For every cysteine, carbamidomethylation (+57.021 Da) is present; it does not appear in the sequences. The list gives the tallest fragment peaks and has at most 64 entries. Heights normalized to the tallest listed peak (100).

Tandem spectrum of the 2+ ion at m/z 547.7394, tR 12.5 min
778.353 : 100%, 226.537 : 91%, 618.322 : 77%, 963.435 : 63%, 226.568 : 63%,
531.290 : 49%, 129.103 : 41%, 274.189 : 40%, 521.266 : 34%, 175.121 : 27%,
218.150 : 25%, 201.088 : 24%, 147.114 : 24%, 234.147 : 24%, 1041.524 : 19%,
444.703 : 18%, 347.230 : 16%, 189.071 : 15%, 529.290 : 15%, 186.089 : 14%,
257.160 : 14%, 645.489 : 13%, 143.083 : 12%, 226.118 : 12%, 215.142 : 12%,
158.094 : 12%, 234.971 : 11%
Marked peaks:
175.121: y1 +R
274.189: y2 +V
531.290: y5 +GAE
618.322: y6 +S
778.353: y7 +C
963.435: y9 +GQ
189.071: b2 +MG
158.094: y1-NH3
257.160: y2-NH3
444.703: y8-H2O++
186.089: internal GQ
201.088: internal AE
Potential peptides:
- MGQCSGAEVR [secure, 99%]
Modifications: only the fixed ones
Chemical formula: C41H71N15O16S2
Mass error: -0.2 ppm
Matched intensity: 52%
Order not fixed by the main ion series: G6-E8

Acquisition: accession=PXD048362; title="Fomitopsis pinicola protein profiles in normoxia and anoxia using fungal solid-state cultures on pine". The sample analysed here came from Fomitopsis pinicola. Peptides were produced with trypsin as the protease. The mass spectrometer used for acquisition was Orbitrap Exploris 480.